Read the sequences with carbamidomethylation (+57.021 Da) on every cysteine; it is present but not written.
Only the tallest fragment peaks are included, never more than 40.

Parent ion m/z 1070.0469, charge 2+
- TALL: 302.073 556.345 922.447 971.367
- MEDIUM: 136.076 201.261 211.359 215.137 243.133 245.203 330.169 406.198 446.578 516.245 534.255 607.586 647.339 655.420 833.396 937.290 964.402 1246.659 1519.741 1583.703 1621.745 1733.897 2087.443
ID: EIYITGESYAGHYVPQLAK
Match confidence: good, 90%
Monoisotopic mass: 2138.0684 Da
Precursor mass error: +5.1 ppm
Share of listed intensity explained: 32%
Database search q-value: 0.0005
Fragment assignments:
y5 556.345
b3 406.198
b2 243.133
Y immonium 136.076
y6 655.420
y11 1246.659
y16 1733.897
y14 1519.741
a2 215.137

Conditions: Sample source (organism): Arabidopsis thaliana. Atlas of the proteome and phosphoproteome of 30 tissues of Arabidopsis thaliana Col-0, with protein complex profiling by size-exclusion chromatography in leaf, flower and root, and a seed protein chase experiment with cycloheximide or MG132 over 8 to 24 h. Each sample was deeply fractionated offline, so runs are fractions of samples. Sample conditions: strain: Columbia-0; genotype: wild type. For digestion, trypsin was used. Data were collected with HCD fragmentation on Q Exactive HF.